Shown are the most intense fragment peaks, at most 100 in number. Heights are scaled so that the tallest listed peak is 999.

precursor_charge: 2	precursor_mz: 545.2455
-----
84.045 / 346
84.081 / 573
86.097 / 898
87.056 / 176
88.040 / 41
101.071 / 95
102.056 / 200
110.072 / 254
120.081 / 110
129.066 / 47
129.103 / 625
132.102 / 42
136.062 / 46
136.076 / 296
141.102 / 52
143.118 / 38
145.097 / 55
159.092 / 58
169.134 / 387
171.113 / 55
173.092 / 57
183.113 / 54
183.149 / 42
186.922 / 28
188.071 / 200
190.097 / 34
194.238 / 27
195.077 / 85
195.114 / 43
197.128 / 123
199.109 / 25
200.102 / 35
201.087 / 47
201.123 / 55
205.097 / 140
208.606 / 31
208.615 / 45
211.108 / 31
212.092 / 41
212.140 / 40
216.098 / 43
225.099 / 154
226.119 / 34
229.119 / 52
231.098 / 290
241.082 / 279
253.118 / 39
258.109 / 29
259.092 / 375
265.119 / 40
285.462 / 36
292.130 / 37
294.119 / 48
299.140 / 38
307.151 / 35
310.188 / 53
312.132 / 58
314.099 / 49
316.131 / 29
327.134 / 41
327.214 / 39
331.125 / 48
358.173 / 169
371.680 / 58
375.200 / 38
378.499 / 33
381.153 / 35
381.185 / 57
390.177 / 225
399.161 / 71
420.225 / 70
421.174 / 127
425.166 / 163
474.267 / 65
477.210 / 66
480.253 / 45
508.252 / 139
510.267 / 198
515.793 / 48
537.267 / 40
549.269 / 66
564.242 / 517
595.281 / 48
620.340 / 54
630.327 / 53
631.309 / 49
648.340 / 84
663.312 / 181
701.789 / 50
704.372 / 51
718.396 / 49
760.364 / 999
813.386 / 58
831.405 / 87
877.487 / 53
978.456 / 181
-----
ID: EEAPVSSHSF
Reliability: 99%
Could also be: n/a
Modifications: none; Calculated monoisotopic mass: 1088.4775 Da; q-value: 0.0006; Protein: Ubiquitin carboxyl-terminal hydrolase 54 (USP54, Q70EL1); Measured neutral mass: 1088.476 Da
Identified fragments:
ion	m/z
imm(E-H2O)	84.045
a1	102.056
imm(H)	110.072
imm(F)	120.081
a2	231.098
b2-H2O	241.082
y2	253.118
b2	259.092
int(SSH-H2O)	294.119
int(SSH)	312.132
y7-H2O²⁺	371.680
y3	390.177
int(SSHS)	399.161
y4	477.210
int(PVSSH)	508.252
y5	564.242
int(PVSSHS)	595.281
y6	663.312
y7	760.364
y8-H2O	813.386
y8	831.405

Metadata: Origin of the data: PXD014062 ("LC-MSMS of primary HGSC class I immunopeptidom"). The origin of the sample is Homo sapiens. Experimental condition: material: ovarian tumor tissue; clinical group: high-grade serous ovarian carcinoma; extract: MHC class I immunoprecipitated peptides (W6/32). Peptides analyzed as is, no protease digest. Data were collected on Q Exactive HF.